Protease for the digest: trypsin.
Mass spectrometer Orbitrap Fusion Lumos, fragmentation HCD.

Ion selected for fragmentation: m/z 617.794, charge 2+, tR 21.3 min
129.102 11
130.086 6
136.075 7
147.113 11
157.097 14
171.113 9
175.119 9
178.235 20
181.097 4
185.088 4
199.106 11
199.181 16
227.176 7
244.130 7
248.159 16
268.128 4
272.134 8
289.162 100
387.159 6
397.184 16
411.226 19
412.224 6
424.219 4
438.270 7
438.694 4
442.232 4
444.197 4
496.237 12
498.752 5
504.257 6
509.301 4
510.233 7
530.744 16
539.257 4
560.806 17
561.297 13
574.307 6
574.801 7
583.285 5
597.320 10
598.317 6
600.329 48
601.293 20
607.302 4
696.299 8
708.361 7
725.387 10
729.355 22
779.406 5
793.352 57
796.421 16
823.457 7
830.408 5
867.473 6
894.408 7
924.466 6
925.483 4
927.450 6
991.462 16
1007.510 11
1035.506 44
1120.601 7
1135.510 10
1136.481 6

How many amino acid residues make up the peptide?
It contains 11 residues.

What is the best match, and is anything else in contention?
1. VGSPTPWTM(ox)DK: high

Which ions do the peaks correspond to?
147.113: y1 | 510.233: y4 | 696.299: y5 | 793.352: y6 | 397.184: y6(2+) | 894.408: y7 | 991.462: y8 | 496.237: y8(2+) | 1135.510: y10 | 157.097: b2 | 244.130: b3 | 442.232: b5 | 130.086: y1-NH3 | 729.355: y6-CH4SO | 830.408: y7-CH4SO | 438.694: y7-H2O(2+) | 530.744: y9-H2O(2+) | 424.219: b5-H2O | 129.102: a2 | 583.285: internal PTPWT

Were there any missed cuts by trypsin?
The peptide contains none.